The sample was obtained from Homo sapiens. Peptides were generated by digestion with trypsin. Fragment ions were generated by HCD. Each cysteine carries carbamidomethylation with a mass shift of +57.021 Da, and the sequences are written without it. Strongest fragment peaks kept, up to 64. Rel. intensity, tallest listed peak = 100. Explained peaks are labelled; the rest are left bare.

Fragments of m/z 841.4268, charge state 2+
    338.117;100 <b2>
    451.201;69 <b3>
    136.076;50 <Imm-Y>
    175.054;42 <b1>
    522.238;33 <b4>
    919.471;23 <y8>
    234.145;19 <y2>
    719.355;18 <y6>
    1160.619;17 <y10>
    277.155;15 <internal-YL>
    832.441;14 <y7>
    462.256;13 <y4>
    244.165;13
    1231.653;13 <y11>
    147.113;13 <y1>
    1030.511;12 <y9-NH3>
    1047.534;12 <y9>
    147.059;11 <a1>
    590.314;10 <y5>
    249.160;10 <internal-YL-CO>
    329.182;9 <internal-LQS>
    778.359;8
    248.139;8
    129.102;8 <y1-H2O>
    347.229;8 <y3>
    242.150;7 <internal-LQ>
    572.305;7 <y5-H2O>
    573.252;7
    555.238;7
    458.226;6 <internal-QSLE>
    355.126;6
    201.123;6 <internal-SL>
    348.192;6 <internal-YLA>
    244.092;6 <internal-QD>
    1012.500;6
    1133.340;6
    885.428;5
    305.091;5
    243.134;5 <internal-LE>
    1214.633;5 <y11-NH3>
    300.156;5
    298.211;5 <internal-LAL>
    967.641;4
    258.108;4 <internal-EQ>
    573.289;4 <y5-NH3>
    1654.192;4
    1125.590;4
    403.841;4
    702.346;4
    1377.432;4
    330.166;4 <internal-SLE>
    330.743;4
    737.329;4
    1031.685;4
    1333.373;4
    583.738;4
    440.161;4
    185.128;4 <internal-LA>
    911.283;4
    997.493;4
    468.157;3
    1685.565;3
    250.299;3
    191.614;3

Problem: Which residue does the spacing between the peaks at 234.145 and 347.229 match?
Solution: Subtraction gives 113.084, which matches the residue mass of leucine or isoleucine (L/I) (113.084).

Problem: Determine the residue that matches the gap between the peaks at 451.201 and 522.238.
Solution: Measured gap 71.037 versus residue mass 71.037: a match to alanine (A).

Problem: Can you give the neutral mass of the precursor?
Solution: 1680.839 Da, where the mass equals 2 times (m/z − 1.00728).

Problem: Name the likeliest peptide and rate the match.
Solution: [+43.0058]-MYLALQSLEQDLSK, probability 0.99

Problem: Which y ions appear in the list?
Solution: y1, y2, y3, y4, y5, y6, y7, y8, y9, y10 and y11.

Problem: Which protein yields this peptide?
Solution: Mediator of RNA polymerase II transcription subunit 1 (MED1, Q15648), residues 173 to 186.